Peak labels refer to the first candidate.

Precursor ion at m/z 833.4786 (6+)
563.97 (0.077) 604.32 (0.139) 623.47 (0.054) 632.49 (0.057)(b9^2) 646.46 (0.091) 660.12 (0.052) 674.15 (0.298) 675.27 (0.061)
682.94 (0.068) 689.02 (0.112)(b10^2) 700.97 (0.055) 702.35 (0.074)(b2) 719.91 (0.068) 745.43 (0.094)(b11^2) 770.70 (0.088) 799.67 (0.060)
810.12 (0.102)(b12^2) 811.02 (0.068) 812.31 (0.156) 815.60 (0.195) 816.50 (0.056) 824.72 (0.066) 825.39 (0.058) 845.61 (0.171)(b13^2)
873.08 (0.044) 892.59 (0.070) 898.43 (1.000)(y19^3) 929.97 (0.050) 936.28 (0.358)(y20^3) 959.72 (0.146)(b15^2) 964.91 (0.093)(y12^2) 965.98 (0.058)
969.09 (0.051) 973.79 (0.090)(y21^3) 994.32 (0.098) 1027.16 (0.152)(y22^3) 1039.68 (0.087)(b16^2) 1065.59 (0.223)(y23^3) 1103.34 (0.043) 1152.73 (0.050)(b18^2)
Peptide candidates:
- [+229.1629]-K[+229.1629]DGSASGTTLLEALDC[+57.0215]ILPPTRPTDK[+229.1629]PLRLPLQDVYK[+229.1629]: 90%
Mods: a TMT 6/10/11-plex tag on the N-terminus, a TMT 6/10/11-plex tag on K1, carbamidomethylation on C16, a TMT 6/10/11-plex tag on K26 and a TMT 6/10/11-plex tag on K37; Molecular formula: C212[13C]16H380N52[15N]4O65S; Calculated monoisotopic mass: 4994.8290 Da; Error: -0.2 ppm; Backbone bonds with an ion: 12 of 36; Source protein: Elongation factor 1-alpha 1 (Eef1a1, P10126); Location: 219-255; Organism: Mus musculus; Residues the ladder does not order: K1-D2, G3-T9, P19-D25, K26-K37

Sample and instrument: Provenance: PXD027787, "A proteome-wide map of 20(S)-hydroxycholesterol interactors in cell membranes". The material is from Mus musculus. The sample: strain: NIH3T3; material: cell lysate; extract: biotinylated 20(S)-hydroxycholesterol probe pulldown; method: TMT6plex labelling, real-time search. The digesting enzyme was trypsin. Peptide fragmentation: CID. Low-resolution MS/MS; allow 0.5 m/z on fragment masses.